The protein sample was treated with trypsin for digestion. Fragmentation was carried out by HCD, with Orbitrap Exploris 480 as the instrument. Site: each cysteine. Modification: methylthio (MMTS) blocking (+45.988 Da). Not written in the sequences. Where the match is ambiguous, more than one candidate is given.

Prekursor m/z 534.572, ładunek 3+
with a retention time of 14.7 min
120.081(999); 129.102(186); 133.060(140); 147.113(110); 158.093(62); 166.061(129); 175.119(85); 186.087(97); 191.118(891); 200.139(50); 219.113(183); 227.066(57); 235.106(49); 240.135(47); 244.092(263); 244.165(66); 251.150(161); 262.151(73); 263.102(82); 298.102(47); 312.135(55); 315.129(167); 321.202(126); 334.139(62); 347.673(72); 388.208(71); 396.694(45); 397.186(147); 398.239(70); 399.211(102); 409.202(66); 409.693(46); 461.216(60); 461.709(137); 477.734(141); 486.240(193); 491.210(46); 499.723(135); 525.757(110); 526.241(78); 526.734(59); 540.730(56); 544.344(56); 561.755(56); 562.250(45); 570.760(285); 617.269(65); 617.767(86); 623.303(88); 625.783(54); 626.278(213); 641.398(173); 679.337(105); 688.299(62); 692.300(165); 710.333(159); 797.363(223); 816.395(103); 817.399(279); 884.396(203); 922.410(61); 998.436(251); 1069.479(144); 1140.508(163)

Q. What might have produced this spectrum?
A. AFDQAANSSSHSHSR
Confidence in the match: 0.99

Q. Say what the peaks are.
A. imm(F) = 120.081 | y1-NH3 = 158.093 | y1 = 175.119 | AN internal = 186.087 | a2 = 191.118 | b2 = 219.113 | FD-CO internal = 235.106 | DQ internal = 244.092 | y2 = 262.151 | FD internal = 263.102 | DQA internal = 315.129 | b3 = 334.139 | y3 = 399.211 | y4 = 486.240 | y9-NH3(2+) = 491.210 | y9(2+) = 499.723 | y10-H2O(2+) = 526.241 | y10-NH3(2+) = 526.734 | y11-H2O(2+) = 561.755 | y11-NH3(2+) = 562.250 | y11(2+) = 570.760 | y5 = 623.303 | y12-H2O(2+) = 625.783 | y12-NH3(2+) = 626.278 | y13(2+) = 692.300 | y6 = 710.333 | y7 = 797.363 | y8 = 884.396 | y9 = 998.436 | y10 = 1069.479 | y11 = 1140.508

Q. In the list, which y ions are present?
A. y1, y2, y3, y4, y5, y6, y7, y8, y9, y10, y11 and y13.

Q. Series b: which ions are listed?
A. b2 and b3.